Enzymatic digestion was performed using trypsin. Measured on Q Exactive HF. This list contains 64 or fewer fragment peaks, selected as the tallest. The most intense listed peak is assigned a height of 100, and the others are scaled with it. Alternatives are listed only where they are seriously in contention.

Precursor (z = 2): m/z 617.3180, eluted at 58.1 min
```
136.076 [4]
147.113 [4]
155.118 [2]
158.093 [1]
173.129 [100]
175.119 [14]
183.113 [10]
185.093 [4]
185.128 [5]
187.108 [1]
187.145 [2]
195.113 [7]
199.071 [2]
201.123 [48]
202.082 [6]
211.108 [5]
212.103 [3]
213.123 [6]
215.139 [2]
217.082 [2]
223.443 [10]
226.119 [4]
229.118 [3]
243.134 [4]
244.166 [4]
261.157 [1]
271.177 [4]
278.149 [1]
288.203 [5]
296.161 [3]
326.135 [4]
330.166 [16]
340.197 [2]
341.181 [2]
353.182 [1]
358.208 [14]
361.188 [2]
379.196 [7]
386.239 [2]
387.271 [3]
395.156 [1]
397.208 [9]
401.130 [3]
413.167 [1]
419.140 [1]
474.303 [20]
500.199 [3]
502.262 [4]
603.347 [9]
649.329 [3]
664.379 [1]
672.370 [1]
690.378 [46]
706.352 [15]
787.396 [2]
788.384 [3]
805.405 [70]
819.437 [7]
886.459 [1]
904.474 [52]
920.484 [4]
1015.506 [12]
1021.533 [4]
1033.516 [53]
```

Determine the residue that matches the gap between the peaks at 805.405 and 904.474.
Spacing 99.069 -> valine (V), residue mass 99.068.

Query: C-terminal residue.
Arginine, symbol R.

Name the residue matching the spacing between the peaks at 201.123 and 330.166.
A difference of 129.043 is observed; it matches glutamate (E), residue mass 129.043.

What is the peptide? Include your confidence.
SLEVDSESVIR
How sure: 0.99

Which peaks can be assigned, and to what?
| m/z | ion |
|---|---|
| 158.093 | y1-17 |
| 173.129 | a2 |
| 175.119 | y1 |
| 183.113 | b2-18 |
| 187.108 | internal SV |
| 199.071 | internal SE-18 |
| 201.123 | b2 |
| 211.108 | internal EV-18 |
| 215.139 | internal LE-28 |
| 217.082 | internal SE |
| 229.118 | internal EV |
| 243.134 | internal LE |
| 271.177 | y2-17 |
| 288.203 | y2 |
| 330.166 | b3 |
| 387.271 | y3 |
| 419.140 | internal DSES |
| 474.303 | y4 |
| 603.347 | y5 |
| 672.370 | y6-18 |
| 690.378 | y6 |
| 787.396 | y7-18 |
| 788.384 | y7-17 |
| 805.405 | y7 |
| 886.459 | y8-18 |
| 904.474 | y8 |
| 1015.506 | y9-18 |
| 1033.516 | y9 |

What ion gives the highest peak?
It is a2 at m/z 173.129: the first 2 residues (SL), charge 1+, minus CO.

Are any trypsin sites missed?
No missed sites.

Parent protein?
ATP-dependent (S)-NAD(P)H-hydrate dehydratase (KK1_004501, A0A151STR1), residues 53 to 63.

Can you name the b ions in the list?
b2 and b3.